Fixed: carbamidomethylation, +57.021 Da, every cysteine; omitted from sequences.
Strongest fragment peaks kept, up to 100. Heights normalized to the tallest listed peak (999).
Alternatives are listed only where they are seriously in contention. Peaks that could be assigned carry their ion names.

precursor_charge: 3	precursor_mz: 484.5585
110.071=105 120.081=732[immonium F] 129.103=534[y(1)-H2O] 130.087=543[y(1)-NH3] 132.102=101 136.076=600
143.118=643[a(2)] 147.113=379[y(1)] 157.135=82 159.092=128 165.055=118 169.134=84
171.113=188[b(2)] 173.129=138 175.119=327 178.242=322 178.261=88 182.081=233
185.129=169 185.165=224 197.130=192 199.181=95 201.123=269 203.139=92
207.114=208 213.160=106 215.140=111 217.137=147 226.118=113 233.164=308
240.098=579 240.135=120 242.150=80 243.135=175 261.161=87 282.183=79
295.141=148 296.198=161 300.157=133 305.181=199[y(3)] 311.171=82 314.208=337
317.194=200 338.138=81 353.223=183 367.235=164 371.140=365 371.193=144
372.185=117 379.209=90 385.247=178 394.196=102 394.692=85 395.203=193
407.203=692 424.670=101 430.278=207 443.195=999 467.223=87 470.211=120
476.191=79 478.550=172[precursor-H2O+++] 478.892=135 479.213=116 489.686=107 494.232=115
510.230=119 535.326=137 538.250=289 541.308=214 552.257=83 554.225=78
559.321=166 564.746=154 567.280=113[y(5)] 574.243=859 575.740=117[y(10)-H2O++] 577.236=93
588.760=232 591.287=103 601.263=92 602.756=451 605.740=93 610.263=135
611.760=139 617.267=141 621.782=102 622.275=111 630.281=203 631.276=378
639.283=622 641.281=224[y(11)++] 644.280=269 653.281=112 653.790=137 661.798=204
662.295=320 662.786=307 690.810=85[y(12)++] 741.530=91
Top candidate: AVLFFGPDFDGTK and a potassium ion in place of a proton (+37.956 Da), position not fixed by the fragments (confidence 40%)

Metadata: Sample organism: Moorella thermoacetica ATCC 39073. The sample: strain: ATCC 39073. Proteins were proteolysed with trypsin. Fragmentation by HCD; spectra measured on Orbitrap Fusion Lumos.